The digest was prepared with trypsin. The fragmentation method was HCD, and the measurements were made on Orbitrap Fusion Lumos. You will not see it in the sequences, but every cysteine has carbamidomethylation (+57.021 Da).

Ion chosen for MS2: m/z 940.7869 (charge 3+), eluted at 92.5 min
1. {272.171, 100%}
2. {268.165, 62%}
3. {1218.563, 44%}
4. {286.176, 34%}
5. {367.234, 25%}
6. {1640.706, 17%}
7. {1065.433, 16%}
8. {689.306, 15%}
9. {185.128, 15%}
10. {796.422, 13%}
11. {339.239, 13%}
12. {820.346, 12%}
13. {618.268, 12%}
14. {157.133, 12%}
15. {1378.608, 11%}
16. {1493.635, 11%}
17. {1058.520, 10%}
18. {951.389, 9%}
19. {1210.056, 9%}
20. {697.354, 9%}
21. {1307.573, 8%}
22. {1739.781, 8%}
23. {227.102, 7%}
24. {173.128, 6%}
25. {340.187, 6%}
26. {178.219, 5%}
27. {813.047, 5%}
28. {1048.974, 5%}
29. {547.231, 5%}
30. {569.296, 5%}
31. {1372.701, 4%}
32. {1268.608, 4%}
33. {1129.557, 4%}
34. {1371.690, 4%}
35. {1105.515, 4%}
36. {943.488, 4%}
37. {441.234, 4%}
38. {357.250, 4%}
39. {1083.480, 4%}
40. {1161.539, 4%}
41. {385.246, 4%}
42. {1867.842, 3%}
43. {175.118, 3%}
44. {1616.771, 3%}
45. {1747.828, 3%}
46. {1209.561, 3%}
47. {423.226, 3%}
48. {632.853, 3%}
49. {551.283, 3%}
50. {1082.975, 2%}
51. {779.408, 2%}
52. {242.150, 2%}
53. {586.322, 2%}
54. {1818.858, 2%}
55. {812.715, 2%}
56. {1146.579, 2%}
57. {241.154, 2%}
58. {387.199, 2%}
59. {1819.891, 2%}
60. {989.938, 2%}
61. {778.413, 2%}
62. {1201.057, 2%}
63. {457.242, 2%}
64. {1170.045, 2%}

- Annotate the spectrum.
  175.12,y(1) +R
272.17,y(2) +P
387.20,y(3) +D
547.23,y(4) +C
618.27,y(5) +A
689.31,y(6) +A
820.35,y(7) +M
951.39,y(8) +M
1065.43,y(9) +N
1307.57,y(10) +K[+114.0429]
1378.61,y(11) +A
1493.64,y(12) +D
1640.71,y(13) +F
1739.78,y(14) +V
1867.84,y(15) +Q
1048.97,y(17)++ +TQ
1105.52,y(18)++ +L
1170.05,y(19)++ +E
1218.56,y(20)++ +P
185.13,b(2) +AL
286.18,b(3) +T
385.25,b(4) +V
989.94,y(16)-NH3++
1209.56,y(20)-H2O++
1210.06,y(20)-NH3++
268.17,b(3)-H2O
367.23,b(4)-H2O
157.13,a(2)
357.25,a(4)
227.10,internal PE
340.19,internal PEL
441.23,internal PELT
457.24,internal TQQV
569.30,internal PELTQ
697.35,internal PELTQQ

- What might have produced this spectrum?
  ALTVPELTQQVFDAK[+114.0429]NMMAACDPR, probability 99%